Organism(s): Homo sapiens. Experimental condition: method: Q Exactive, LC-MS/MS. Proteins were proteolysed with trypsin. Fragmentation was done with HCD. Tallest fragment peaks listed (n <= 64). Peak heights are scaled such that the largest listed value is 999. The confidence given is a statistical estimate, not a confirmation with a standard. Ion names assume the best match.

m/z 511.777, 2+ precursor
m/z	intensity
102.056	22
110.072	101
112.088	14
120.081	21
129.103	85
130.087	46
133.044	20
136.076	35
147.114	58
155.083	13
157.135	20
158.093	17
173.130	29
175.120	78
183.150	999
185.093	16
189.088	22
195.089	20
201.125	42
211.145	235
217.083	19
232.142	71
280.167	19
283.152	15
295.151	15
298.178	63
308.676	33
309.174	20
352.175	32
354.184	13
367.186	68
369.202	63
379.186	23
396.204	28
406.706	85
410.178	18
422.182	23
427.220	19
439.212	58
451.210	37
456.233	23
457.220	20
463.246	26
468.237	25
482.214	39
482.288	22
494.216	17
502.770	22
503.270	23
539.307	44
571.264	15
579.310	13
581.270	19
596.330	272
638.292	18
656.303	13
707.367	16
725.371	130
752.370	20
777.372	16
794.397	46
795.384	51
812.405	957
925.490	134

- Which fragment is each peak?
  y1 175.120
y2 232.142
y3 369.202
y4 482.288
y5 539.307
y6 596.330
y7 725.371
y8 812.405
y8^2+ 406.706
y9 925.490
y9^2+ 463.246
b2 211.145
b3 298.178
b4 427.220
b8^2+ 396.204
y1-NH3 158.093
y3-NH3 352.175
y8-H2O 794.397
y8-NH3 795.384
b3-H2O 280.167
a2 183.150
p-H2O^2+ 502.770
internal IS-CO 173.130
internal SQ[Deamidated]-CO 189.088
internal HG 195.089
internal IS 201.125
internal SQ[Deamidated] 217.083
immonium H 110.072
immonium R-NH3 112.088
p-H2O^2+ isotope 503.270

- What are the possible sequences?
    PISQ[Deamidated]GGIHGR - 0.99

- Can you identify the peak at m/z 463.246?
  The identity of the m/z 463.246 peak is y9^2+: the last 9 residues (ISQGGIHGR), charge 2+.